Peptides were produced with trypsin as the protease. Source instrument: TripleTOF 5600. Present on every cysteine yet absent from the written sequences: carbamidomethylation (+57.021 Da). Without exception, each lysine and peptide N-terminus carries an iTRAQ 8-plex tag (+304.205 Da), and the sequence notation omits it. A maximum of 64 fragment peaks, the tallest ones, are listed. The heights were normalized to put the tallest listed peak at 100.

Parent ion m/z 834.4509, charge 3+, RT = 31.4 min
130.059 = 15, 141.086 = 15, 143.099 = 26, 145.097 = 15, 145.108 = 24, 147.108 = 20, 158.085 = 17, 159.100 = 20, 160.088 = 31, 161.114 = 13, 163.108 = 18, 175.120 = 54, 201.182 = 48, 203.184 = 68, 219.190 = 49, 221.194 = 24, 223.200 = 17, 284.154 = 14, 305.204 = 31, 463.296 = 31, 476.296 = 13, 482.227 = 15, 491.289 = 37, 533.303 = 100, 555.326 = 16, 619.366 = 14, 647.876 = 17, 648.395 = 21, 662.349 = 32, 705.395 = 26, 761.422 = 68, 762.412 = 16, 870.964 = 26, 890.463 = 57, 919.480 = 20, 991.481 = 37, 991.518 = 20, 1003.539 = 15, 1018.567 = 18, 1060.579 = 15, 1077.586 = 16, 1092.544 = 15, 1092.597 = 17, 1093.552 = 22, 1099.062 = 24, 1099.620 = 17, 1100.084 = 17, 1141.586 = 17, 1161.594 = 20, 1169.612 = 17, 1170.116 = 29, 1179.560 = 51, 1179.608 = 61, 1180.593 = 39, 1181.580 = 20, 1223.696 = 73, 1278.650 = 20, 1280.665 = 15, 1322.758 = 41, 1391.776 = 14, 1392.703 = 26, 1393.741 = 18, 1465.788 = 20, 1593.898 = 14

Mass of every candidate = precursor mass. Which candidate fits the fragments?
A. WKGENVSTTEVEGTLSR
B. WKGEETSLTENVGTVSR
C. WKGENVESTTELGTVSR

A - WKGENVSTTEVEGTLSR. Matched b and y ions per candidate: 16 for A, 4 for B and 10 for C.

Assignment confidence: almost certain
Peak identities: y1 (175.120) | a1 (463.296) | b1 (491.289) | y5 (533.303) | b4++ (555.326) | int(KGE) (619.366) | y6 (662.349) | b7++ (705.395) | y7 (761.422) | b10++ (870.964) | y8 (890.463) | y9 (991.518) | y10 (1092.544) | y11-H2O (1161.594) | y11 (1179.608) | b5 (1223.696) | y12 (1278.650) | b6 (1322.758) | b7-H2O (1391.776) | y13 (1392.703) | b9-H2O (1593.898)